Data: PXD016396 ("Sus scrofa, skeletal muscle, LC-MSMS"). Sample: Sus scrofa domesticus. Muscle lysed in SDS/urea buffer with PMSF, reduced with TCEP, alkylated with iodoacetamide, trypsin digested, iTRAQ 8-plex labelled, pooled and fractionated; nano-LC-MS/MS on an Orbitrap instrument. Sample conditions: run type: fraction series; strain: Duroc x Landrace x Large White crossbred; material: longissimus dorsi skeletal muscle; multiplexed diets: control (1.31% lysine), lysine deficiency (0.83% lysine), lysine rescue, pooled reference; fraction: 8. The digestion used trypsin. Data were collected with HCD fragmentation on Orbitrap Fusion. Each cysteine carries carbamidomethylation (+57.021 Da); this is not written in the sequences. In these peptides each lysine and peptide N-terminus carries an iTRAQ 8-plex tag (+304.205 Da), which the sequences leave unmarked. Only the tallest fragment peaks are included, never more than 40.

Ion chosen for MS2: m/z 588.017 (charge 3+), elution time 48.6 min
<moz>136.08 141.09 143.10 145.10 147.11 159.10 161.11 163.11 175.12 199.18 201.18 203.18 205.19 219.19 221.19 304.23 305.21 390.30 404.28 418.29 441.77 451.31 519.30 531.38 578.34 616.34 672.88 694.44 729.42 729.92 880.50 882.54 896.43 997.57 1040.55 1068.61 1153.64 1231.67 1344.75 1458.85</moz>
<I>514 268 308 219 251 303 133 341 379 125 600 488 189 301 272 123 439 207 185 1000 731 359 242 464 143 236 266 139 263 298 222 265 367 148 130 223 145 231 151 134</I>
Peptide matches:
* ILYADFKQR	99%
Modifications: only the fixed ones; Molecular formula: C68[13C]14H132N20[15N]2O20; Monoisotopic mass: 1761.0399 Da; Intensity explained: 44%; Bonds covered: 6 of 8; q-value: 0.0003
Fragment assignments: 175.12 y1, 882.54 y4, 441.77 y4++, 997.57 y5, 1068.61 y6, 1231.67 y7, 616.34 y7++, 1344.75 y8, 672.88 y8++, 418.29 b1, 531.38 b2, 694.44 b3, 880.50 b5, 390.30 a1, 136.08 imm Y